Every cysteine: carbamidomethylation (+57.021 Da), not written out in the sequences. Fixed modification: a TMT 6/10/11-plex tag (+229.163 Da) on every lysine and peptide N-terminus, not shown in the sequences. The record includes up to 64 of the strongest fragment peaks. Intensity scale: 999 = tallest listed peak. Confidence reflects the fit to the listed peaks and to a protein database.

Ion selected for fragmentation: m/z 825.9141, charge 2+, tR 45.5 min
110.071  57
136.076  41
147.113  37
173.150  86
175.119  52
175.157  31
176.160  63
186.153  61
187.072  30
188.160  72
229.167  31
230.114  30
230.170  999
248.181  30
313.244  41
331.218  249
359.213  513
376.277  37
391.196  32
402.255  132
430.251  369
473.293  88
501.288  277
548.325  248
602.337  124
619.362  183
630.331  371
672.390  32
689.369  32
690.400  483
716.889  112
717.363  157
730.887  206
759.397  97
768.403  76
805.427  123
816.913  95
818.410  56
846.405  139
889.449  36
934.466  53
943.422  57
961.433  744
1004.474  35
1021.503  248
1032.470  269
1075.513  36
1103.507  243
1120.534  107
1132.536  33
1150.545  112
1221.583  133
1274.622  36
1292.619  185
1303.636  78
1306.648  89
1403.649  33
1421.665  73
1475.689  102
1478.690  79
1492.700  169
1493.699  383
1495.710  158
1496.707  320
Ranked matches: {"EAAESEDAAKGD": "99%"}
Formula: C62[13C]8H113N15[15N]2O28; Share of listed intensity explained: 74%; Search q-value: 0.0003; Protein match: Large ribosomal subunit protein eL13 (RpL13, P41126); Organism: Drosophila melanogaster; Cleavage: one end was not made by the enzyme; Residues the ladder does not order: none
Ion assignments:
110.071  57 = none
136.076  41 = none
147.113  37 = none
173.150  86 = none
175.119  52 = none
175.157  31 = none
176.160  63 = none
186.153  61 = none
187.072  30 = internal DA
188.160  72 = none
229.167  31 = none
230.114  30 = none
230.170  999 = tag ion
248.181  30 = none
313.244  41 = none
331.218  249 = a_1
359.213  513 = b_1
376.277  37 = none
391.196  32 = none
402.255  132 = a_2
430.251  369 = b_2
473.293  88 = a_3
501.288  277 = b_3
548.325  248 = y_3
602.337  124 = y_4-NH3
619.362  183 = y_4
630.331  371 = b_4
672.390  32 = y_5-H2O
689.369  32 = a_5
690.400  483 = y_5
716.889  112 = none
717.363  157 = b_5
730.887  206 = b_10++
759.397  97 = b_11++
768.403  76 = none
805.427  123 = y_6
816.913  95 = parent-H2O++
818.410  56 = a_6
846.405  139 = b_6
889.449  36 = none
934.466  53 = y_7
943.422  57 = b_7-H2O
961.433  744 = b_7
1004.474  35 = y_8-NH3
1021.503  248 = y_8
1032.470  269 = b_8
1075.513  36 = a_9
1103.507  243 = b_9
1120.534  107 = none
1132.536  33 = y_9-H2O
1150.545  112 = y_9
1221.583  133 = y_10
1274.622  36 = none
1292.619  185 = y_11
1303.636  78 = none
1306.648  89 = none
1403.649  33 = none
1421.665  73 = none
1475.689  102 = none
1478.690  79 = none
1492.700  169 = none
1493.699  383 = none
1495.710  158 = none
1496.707  320 = none

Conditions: Sample: Drosophila melanogaster. Experimental condition: extract: iPOND streptavidin pull-down of EdU-labelled nascent chromatin; multiplexed conditions: EdU pulse and thymidine chase replicates. For digestion, trypsin was used. The fragments were produced by HCD.